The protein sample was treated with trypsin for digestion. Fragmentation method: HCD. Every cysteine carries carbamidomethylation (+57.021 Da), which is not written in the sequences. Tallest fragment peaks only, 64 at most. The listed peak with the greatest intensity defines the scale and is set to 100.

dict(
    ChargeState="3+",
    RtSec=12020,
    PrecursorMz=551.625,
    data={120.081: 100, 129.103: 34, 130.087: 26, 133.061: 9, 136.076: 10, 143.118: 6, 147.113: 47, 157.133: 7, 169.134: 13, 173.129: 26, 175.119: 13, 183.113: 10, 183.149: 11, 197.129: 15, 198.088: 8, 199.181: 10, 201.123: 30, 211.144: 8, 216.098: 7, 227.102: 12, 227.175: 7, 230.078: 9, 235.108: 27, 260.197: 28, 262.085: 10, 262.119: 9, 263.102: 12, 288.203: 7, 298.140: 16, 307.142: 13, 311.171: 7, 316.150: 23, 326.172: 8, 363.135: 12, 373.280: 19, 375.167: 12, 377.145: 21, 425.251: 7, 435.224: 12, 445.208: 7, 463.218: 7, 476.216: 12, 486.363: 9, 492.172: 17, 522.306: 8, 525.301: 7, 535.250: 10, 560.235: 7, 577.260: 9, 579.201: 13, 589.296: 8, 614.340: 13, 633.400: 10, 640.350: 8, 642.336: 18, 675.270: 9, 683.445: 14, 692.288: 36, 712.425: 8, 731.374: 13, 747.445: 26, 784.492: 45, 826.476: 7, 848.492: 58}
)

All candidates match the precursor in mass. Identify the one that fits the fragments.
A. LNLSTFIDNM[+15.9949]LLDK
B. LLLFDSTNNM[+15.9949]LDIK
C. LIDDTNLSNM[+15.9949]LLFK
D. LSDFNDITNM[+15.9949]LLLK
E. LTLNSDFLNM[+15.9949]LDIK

Option D. The b and y ions that match come to 1 for A, 3 for B, 2 for C, 12 for D and 2 for E.

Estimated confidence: 0.99
Interpreted peaks: 147.11: y1, 260.20: y2, 373.28: y3, 486.36: y4, 633.40: y5, 747.45: y6, 848.49: y7, 201.12: b2, 316.15: b3, 463.22: b4, 577.26: b5, 692.29: b6, 129.10: y1-H2O, 130.09: y1-NH3, 683.45: y6-CH4SO, 784.49: y7-CH4SO, 183.11: b2-H2O, 298.14: b3-H2O, 445.21: b4-H2O, 560.24: b5-NH3, 173.13: a2, 435.22: a4, 198.09: internal-TN-H2O, 199.18: internal-LL-CO, 216.10: internal-TN, 227.18: internal-LL, 230.08: internal-ND, 235.11: internal-DF-CO, 262.09: internal-NM[+15.9949], 262.12: internal-FN, 263.10: internal-DF, 363.14: internal-TNM[+15.9949], 375.17: internal-NM[+15.9949]L, 377.15: internal-DFN, 476.22: internal-ITNM[+15.9949], 492.17: internal-DFND, 120.08: imm(F)